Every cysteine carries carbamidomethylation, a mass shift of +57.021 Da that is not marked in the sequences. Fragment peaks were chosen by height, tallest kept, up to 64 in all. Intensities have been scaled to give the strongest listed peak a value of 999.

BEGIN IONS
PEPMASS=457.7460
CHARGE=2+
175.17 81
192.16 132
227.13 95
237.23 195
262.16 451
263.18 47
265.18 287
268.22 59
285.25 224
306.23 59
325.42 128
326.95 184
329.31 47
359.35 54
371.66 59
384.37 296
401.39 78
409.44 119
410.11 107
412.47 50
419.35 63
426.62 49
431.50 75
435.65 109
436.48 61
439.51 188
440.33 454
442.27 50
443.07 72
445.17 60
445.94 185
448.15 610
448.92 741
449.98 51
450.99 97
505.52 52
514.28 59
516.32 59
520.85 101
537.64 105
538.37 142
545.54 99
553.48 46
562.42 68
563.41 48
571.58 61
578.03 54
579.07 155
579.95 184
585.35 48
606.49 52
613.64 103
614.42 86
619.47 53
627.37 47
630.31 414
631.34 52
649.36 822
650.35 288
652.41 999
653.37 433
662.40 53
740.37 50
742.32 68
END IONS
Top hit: FHNDLLR
Reliability: 75%
Not ruled out: FNDHLLR (prob. 15%)
Observed mass: 913.477 Da
Marked peaks (top candidate): y1+ 175.17 | y3+ 401.39 | y4+ 516.32 | y5+ 630.31 | b2+ 285.25 | b4+ 514.28 | b5+ 627.37 | b6+ 740.37 | y6++ or y3-NH3+ 384.37 | p-H2O++ 448.92 | y5+ isotope 631.34

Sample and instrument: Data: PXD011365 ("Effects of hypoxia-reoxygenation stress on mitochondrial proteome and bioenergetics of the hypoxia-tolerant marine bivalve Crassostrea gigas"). Material from Magallana gigas was analysed. Sample details: material: gill mitochondria; extract: phosphoprotein-enriched mitochondrial proteins. The proteins underwent trypsin digestion. Low-resolution MS/MS; allow 0.5 m/z on fragment masses.